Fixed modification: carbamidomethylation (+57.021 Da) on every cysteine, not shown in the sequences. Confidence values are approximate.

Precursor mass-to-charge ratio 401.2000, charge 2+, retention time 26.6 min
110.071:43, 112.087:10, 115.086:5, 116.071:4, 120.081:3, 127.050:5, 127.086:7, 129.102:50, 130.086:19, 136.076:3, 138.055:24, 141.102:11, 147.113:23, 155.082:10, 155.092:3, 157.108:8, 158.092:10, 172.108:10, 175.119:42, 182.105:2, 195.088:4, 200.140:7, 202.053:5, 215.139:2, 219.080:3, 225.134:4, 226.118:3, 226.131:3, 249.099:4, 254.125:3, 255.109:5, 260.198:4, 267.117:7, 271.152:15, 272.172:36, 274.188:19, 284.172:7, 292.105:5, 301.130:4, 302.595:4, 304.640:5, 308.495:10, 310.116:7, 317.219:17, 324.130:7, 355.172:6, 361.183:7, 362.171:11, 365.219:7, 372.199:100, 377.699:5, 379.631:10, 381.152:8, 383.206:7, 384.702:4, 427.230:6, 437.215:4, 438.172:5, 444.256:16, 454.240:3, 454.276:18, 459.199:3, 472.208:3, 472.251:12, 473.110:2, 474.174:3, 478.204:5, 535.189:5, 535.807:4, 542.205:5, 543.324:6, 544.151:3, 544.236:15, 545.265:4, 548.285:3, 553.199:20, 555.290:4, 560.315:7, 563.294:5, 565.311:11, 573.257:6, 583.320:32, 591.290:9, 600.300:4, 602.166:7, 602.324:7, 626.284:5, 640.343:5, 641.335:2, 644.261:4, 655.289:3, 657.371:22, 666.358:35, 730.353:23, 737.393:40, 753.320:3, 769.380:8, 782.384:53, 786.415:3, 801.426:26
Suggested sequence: AM(ox)EHGLK
Conf.: 99%
Calculated mass: 800.3851 Da
Precursor mass error: +0.5 ppm
Cleavages seen: 6 of 6
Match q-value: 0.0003
What each peak is: 110.071 H immonium, 129.102 y1-H2O, 130.086 y1-NH3, 147.113 y1, 155.082 b2-CH4SO, 219.080 b2, 260.198 y2, 317.219 y3, 454.276 y4, 478.204 b5-CH4SO, 542.205 b5, 565.311 y5-H2O, 583.320 y5, 591.290 b6-CH4SO, 655.289 b6, 666.358 y6-CH4SO, 730.353 y6

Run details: Protein digestion was performed with trypsin. The instrument was Orbitrap Exploris 480.